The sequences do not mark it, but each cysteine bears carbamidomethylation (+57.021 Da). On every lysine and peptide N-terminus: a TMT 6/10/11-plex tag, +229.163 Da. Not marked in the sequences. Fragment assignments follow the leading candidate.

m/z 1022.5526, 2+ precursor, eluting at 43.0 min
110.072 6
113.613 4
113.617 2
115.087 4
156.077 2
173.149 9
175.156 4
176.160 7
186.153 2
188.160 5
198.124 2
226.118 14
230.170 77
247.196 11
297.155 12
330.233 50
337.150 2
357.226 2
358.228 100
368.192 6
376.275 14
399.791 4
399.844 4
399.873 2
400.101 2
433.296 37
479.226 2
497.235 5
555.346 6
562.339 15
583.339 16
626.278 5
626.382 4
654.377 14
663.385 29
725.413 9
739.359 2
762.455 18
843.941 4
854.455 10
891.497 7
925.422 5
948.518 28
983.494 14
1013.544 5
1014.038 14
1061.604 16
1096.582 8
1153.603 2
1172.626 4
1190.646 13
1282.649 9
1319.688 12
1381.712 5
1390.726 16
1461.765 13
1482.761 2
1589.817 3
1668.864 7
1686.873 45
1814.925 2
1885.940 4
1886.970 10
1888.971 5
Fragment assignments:
mz,ion
198.124,internal PQ-CO
226.118,internal PQ
230.170,cleaved tag
297.155,internal PQA
330.233,a1
358.228,b1
368.192,internal PQAA
376.275,y1
433.296,y2
497.235,internal PQAAE
555.346,a3
562.339,y3
583.339,b3
626.278,internal PQAAEE
626.382,a4
654.377,b4
663.385,y4
725.413,b5
762.455,y5
843.941,y14²⁺
854.455,b6
891.497,y6
948.518,y7
983.494,b7
1013.544,precursor-H2O²⁺
1014.038,precursor-NH3²⁺
1061.604,y8
1096.582,b8
1153.603,b9
1172.626,y9-H2O
1190.646,y9
1282.649,b10
1319.688,y10
1381.712,b11
1390.726,y11
1461.765,y12
1482.761,b12
1589.817,y13
1668.864,y14-H2O
1686.873,y14
Proposed peptide: QPQAAEELGEVTEGK [0.99]
Formula: C82[13C]8H148N20[15N]2O31
Calculated mass: 2043.0890 Da
Precursor error: +0.8 ppm
Explained intensity: 87%
Bonds covered: 14 of 14
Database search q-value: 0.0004
Neutral mass: 2043.091 Da

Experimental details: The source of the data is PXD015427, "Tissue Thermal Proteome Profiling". The biological source of the sample is Rattus norvegicus. Enzyme: trypsin. Acquisition: HCD on Q Exactive.